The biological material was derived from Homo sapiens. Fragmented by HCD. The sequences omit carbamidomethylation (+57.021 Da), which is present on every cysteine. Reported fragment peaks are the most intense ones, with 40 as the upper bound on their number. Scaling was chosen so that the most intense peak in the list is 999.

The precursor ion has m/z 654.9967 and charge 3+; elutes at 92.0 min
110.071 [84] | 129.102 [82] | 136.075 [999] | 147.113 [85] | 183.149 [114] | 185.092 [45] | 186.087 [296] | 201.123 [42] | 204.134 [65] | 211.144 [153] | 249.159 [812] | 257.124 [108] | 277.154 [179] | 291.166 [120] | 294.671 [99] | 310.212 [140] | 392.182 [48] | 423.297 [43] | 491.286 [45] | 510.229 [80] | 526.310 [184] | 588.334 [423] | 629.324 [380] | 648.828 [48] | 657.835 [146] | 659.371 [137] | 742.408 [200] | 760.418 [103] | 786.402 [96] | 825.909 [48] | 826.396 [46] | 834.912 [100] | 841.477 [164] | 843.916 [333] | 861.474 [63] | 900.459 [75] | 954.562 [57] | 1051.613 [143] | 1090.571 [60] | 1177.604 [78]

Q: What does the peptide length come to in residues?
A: The peptide has 20 residues.

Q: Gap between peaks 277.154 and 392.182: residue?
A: Taking the difference yields 115.028, in agreement with aspartate (D), residue mass 115.027.

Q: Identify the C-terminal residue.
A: Lysine, written K.

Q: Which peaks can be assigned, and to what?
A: 110.071 immonium H, 129.102 y1-H2O, 136.075 immonium Y, 147.113 y1, 185.092 int. PS, 201.123 int. SL, 204.134 y2, 249.159 a2, 277.154 b2, 291.166 y3, 294.671 y6++, 392.182 b3, 491.286 y5, 588.334 y6, 648.828 y14-H2O++, 657.835 y14++, 659.371 y7, 742.408 y8-H2O, 760.418 y8, 786.402 y17++, 834.912 y18-H2O++, 843.916 y18++, 861.474 y9, 900.459 y19++, 1090.571 y12, 1177.604 y13

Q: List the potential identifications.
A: {"YLDSGIHSGATTTAPSLSGK": "confident"}
Likely also present: ANAPLVIPAEGQK, charge 2, m/z 654.37; its peaks: 186.087 b2, 257.124 b3, 629.324 y6, 841.477 y8, 954.562 y9, 1051.613 y10